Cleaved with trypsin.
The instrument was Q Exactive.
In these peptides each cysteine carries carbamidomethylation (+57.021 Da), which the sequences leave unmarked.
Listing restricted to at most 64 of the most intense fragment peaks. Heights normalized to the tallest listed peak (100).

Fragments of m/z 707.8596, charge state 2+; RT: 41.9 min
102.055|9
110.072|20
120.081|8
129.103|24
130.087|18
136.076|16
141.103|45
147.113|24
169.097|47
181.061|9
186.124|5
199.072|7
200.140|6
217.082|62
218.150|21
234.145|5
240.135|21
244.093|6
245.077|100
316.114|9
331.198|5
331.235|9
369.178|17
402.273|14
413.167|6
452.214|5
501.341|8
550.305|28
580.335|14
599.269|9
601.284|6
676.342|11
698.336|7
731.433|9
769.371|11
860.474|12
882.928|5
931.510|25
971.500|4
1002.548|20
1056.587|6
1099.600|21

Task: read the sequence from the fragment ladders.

The 2+ precursor at m/z 707.8596 corresponds to a neutral mass of 1413.705 Da.

y series, C-terminal end first, starting from the mass of water plus a proton (19.018):
y1 147.113: +128.095 = K
y2 218.150: +71.037 = A
y3 331.235: +113.085 = L/I
y4 402.273: +71.038 = A
y5 501.341: +99.068 = V
y7 731.433: +230.092 = a gap that fits E + T, or M + V (order open)
y8 860.474: +129.041 = E
y9 931.510: +71.036 = A
y10 1002.548: +71.038 = A
y11 1099.600: +97.052 = P
Beyond the last y ion, up to the whole peptide (MH+): 315.11 = a gap that fits E + W (order open)

Starting from a proton (1.007), the b series reads from the N-terminus:
b2 245.077: +244.070 = a gap that fits D + E, or M(+15.99) + P (order open)
b3 316.114: +71.037 = A
b4 413.167: +97.053 = P

Partial sequence: {244.070}APAAE{230.092}VALAK. Any L could be I.

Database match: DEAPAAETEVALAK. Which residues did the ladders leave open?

DE accounts for the 244.070 gap (calc. 244.070).
TE accounts for the 230.092 gap (calc. 230.090).
Total: 1413.699 Da calculated, 1413.705 Da from the precursor.

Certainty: 0.99
Fragment annotation:
147.113  y1
218.150  y2
331.235  y3
402.273  y4
501.341  y5
731.433  y7
860.474  y8
931.510  y9
1002.548  y10
1099.600  y11
550.305  y11^2+
245.077  b2
316.114  b3
413.167  b4
129.103  y1-H2O
130.087  y1-NH3
200.140  y2-H2O
217.082  a2
141.103  int(AP-CO)
169.097  int(AP)
240.135  int(APA)
369.178  int(EAPA)
599.269  int(PAAETE)
102.055  imm(E)